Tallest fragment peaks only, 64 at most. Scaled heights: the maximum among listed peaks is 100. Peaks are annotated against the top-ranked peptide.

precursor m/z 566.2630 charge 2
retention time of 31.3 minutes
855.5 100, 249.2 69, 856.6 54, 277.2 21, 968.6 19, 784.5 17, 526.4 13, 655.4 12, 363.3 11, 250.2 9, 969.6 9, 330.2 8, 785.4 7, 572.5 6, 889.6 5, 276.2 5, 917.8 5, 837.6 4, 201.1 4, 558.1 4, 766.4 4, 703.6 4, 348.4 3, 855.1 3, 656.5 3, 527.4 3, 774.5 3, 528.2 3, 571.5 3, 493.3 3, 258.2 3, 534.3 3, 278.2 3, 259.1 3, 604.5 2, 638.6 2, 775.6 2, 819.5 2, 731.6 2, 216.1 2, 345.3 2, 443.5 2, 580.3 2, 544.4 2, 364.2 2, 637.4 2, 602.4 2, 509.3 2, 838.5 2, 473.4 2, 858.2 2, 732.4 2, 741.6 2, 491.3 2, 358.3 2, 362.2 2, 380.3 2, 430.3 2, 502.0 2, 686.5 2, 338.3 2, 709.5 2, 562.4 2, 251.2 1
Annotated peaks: 276.2 y2 +EK, 363.3 y3 +S, 526.4 y4 +Y, 655.4 y5 +E, 784.5 y6 +E, 855.5 y7 +A, 968.6 y8 +L, 277.2 b2 +YL, 348.4 b3 +A, 258.2 y2-18, 345.3 y3-18, 766.4 y6-18, 837.6 y7-18, 330.2 b3-18, 249.2 a2, 364.2 y3 isotope, 527.4 y4 isotope, 656.5 y5 isotope, 785.4 y6 isotope, 969.6 y8 isotope
Ranking:
1. YLAEEYSEK [99%]
Mods: none; Formula: C51H74N10O19; Calculated mass: 1130.5132 Da; Bonds covered: 7 of 8; Neutral mass: 1130.511 Da; Peptide ends: one end was not made by the enzyme

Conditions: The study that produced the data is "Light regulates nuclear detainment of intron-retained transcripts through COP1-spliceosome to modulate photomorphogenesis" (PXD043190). organism=Arabidopsis thaliana. Sample details: genotype: DCS4 overexpression (Flag tag); treatment: immunoprecipitation bait DCS4 (Flag tag). Cleaved with trypsin. Precursors were fragmented using HCD; instrument: Orbitrap Fusion. Fragments were measured at unit resolution, so match them within 0.5 m/z.